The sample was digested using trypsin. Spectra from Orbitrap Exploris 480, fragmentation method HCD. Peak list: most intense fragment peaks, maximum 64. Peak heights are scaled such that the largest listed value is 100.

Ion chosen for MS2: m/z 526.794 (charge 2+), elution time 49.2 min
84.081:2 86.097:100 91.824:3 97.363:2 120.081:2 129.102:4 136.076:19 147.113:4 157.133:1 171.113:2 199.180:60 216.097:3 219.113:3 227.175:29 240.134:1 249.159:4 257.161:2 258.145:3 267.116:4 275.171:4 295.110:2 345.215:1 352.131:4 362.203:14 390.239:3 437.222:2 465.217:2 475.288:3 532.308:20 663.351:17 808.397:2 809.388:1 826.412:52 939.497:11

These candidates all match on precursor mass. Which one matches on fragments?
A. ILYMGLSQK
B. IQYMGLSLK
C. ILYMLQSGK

Chosen: A (ILYMGLSQK). How many b and y ions match? 10 for A, 2 for B and 7 for C.

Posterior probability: 99%
Fragment ions:
imm(L/I)	86.097
a2	199.180
y7	826.412
b2	227.175
y5	532.308
imm(Y)	136.076
y6	663.351
y3	362.203
y8	939.497
y2	275.171
y1-H2O	129.102
internal YM-CO	267.116
internal YMG	352.131
y1	147.113
b3	390.239
internal SQ	216.097
y2-NH3	258.145
y4	475.288
y2-H2O	257.161
internal GL	171.113
imm(K-NH3)	84.081
internal YM	295.110
y7-H2O	808.397
internal LYMG	465.217
y7-NH3	809.388